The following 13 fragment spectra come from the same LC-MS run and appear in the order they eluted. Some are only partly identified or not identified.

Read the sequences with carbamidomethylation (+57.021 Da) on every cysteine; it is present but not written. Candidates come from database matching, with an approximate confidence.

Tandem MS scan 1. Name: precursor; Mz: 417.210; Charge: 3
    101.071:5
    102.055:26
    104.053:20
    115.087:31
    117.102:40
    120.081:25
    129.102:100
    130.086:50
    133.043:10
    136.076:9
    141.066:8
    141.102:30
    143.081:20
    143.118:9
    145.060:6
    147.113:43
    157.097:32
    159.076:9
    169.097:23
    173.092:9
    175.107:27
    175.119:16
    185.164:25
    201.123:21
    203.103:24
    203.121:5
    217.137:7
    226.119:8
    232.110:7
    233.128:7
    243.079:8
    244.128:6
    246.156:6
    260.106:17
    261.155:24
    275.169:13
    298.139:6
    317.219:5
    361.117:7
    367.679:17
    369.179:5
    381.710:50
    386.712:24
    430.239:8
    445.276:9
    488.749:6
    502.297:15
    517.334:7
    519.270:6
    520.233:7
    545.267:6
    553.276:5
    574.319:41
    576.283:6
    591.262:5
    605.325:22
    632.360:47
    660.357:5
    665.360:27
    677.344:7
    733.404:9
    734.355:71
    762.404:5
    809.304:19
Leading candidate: no confident match

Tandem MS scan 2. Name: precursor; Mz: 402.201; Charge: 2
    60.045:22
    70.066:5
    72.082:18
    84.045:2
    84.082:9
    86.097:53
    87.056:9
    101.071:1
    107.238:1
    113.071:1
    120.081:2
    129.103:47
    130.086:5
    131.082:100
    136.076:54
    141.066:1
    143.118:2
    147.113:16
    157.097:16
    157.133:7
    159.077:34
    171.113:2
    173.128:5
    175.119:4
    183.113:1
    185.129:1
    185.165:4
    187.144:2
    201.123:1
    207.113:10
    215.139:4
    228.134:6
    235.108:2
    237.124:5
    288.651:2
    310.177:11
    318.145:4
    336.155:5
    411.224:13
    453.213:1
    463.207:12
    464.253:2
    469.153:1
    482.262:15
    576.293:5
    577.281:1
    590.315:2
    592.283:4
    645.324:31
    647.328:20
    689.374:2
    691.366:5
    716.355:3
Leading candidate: SAYATYK [firm]
Formula: C37H54N8O12 | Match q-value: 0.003
Fragment matches: 131.08 is a2, 136.08 is imm. Y, 129.10 is y1-H2O, 159.08 is b2, 645.32 is y5, 60.05 is a1, 147.11 is y1, 482.26 is y4, 411.22 is y3, 310.18 is y2, 207.11 is int. AY-CO, 84.08 is imm. K-NH3, 336.16 is int. YAT, 130.09 is y1-NH3, 318.15 is int. YAT-H2O, 235.11 is int. AY, 464.25 is y4-H2O, 141.07 is b2-H2O

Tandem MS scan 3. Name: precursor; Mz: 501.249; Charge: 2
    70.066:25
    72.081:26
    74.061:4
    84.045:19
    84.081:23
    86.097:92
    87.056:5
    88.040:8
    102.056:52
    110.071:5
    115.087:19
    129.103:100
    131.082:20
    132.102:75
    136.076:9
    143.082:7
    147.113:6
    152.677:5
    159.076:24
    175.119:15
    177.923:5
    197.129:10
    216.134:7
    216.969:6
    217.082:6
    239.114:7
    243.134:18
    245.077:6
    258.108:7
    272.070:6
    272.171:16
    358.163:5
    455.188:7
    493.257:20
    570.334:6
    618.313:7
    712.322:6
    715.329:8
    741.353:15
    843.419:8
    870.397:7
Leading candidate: ASKPAGNDEL [fair]
Fragment matches: 86.10 is imm. L/I, 132.10 is y1, 102.06 is imm. E, 70.07 is imm. P, 159.08 is b2, 84.08 is imm. K-NH3, 131.08 is a2, 84.05 is imm. E-H2O, 243.13 is y2-H2O, 741.35 is b8, 715.33 is y7, 843.42 is y8, 88.04 is imm. D, 216.13 is int. SK, 870.40 is b9, 455.19 is int. PAGND, 245.08 is int. DE, 217.08 is int. DE-CO, 358.16 is y3-H2O, 87.06 is imm. N

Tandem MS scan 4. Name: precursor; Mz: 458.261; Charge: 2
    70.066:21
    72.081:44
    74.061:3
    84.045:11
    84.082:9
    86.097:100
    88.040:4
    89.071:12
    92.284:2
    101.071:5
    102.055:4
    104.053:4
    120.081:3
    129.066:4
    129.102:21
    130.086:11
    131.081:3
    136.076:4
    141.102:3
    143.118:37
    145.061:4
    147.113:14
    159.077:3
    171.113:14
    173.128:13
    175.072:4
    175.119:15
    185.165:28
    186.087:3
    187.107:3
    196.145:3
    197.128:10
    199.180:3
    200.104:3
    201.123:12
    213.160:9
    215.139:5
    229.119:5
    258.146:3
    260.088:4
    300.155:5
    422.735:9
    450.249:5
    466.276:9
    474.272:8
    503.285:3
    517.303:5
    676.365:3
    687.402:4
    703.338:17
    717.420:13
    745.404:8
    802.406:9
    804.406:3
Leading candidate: no confident match

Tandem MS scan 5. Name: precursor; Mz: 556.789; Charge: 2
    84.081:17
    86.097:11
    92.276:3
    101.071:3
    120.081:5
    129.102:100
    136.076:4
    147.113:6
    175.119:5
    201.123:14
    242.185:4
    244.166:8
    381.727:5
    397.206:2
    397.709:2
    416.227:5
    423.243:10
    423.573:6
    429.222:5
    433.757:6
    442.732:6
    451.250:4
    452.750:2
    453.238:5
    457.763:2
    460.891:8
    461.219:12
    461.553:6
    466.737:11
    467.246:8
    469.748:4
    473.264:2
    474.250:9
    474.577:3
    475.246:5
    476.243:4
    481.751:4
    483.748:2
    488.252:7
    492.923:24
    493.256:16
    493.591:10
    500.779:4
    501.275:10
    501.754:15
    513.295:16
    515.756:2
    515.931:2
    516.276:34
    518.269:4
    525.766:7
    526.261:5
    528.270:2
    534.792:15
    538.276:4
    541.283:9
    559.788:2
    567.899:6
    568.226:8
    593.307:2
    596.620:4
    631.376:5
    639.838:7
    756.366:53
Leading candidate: no confident match

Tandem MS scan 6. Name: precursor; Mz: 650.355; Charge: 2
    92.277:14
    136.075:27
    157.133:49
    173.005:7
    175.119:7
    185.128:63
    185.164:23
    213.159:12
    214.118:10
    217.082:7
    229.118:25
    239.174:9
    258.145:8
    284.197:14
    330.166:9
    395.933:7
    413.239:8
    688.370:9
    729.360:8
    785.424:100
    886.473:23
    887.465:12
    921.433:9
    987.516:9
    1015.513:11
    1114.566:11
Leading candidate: unknown

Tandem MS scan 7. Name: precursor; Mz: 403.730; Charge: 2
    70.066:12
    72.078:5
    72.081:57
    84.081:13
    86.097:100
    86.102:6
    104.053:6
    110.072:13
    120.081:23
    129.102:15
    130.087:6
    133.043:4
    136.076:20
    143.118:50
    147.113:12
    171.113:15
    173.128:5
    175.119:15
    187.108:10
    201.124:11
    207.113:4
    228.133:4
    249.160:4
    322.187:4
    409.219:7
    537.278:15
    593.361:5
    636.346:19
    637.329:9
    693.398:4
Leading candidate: GIVQSFR [good]
Formula: C36H59N11O10 | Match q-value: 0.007
Fragment matches: 86.10 is imm. L/I, 72.08 is imm. V, 143.12 is a2, 120.08 is imm. F, 636.35 is y5, 537.28 is y4, 171.11 is b2, 175.12 is y1, 409.22 is y3, 322.19 is y2, 228.13 is int. VQ

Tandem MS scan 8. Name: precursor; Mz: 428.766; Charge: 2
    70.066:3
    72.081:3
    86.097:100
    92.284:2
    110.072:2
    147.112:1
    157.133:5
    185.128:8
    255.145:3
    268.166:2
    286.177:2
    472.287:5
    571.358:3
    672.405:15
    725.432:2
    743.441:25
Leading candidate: LATSVIPR [tentative]; else LTASVIPR [speculative]
The order of two neighbouring residues is in doubt.
Fragment matches, taking the likeliest candidate: 86.10 is imm. L/I, 743.44 is y7, 672.41 is y6, 185.13 is b2, 157.13 is a2, 255.15 is y2-NH3, 70.07 is imm. P, 571.36 is y5, 72.08 is imm. V, 286.18 is b3, 268.17 is b3-H2O, 725.43 is y7-H2O

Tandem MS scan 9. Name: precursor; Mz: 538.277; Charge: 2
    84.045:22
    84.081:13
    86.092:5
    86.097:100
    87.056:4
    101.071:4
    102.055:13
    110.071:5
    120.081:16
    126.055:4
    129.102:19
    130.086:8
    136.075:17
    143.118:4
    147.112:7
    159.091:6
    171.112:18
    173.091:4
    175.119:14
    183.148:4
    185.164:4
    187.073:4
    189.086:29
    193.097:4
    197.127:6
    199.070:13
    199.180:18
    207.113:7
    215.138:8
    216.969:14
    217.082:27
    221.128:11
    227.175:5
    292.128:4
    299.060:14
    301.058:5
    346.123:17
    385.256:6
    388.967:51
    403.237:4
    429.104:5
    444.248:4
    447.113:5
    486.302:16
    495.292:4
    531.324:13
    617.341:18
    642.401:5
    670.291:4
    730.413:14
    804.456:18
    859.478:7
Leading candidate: SEELMTPLR [good]
Formula: C45H78N12O16S | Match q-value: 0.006
Fragment matches: 86.10 is imm. L/I, 189.09 is a2, 217.08 is b2, 84.05 is imm. E-H2O, 617.34 is y5, 346.12 is b3, 486.30 is y4, 175.12 is y1, 102.06 is imm. E, 199.07 is b2-H2O, 859.48 is y7, 385.26 is y3

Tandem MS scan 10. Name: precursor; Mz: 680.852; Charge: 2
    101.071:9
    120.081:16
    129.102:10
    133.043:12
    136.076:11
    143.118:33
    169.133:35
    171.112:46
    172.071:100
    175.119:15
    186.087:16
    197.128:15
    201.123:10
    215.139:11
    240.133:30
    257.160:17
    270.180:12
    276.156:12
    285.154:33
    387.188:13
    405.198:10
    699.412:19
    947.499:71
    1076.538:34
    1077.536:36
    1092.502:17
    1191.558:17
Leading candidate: not identified

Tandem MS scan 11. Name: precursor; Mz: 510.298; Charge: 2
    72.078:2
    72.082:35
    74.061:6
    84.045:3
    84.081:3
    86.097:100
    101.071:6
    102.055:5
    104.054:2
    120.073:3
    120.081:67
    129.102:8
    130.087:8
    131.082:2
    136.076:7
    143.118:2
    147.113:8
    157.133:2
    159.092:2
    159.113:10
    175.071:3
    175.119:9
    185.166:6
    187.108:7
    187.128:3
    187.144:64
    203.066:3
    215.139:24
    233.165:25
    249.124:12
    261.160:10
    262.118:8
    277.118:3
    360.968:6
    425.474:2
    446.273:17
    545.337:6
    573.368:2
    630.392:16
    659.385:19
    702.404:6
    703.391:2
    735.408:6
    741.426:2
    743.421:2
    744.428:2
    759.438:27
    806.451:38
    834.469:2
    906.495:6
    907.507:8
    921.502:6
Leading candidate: not identified

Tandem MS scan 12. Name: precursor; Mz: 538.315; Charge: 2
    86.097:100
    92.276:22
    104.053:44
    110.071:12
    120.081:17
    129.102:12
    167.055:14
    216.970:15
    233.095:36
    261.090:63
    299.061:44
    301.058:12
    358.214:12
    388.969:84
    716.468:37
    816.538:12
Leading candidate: MEVPFLIVK [fair]
Fragment matches: 86.10 is imm. L/I, 261.09 is b2, 104.05 is imm. M, 716.47 is y6, 233.10 is a2, 120.08 is imm. F, 129.10 is y1-H2O, 358.21 is int. PFL

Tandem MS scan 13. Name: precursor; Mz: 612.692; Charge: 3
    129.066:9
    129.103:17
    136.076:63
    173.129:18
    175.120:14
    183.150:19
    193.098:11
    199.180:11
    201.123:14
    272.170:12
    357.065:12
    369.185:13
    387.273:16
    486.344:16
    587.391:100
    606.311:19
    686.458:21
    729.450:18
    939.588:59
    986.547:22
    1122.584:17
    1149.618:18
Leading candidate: unknown

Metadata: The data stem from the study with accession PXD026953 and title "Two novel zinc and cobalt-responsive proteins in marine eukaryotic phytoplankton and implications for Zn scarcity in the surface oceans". Log-phase biomass pooled from duplicate cultures; SDS/HEPES lysis, DTT/iodoacetamide, magnetic bead (SP3-like) cleanup, overnight trypsin digestion; reverse-phase LC-MS/MS on a Q Exactive, technical triplicate injections, spectral counting. Sample conditions: organism: Thalassiosira pseudonana; strain: CCMP1335; material: whole cells; treatment: zinc added (no cobalt); time: log phase; medium: EDTA-buffered trace metal seawater medium. The protein sample was treated with trypsin for digestion. These spectra were measured on Q Exactive.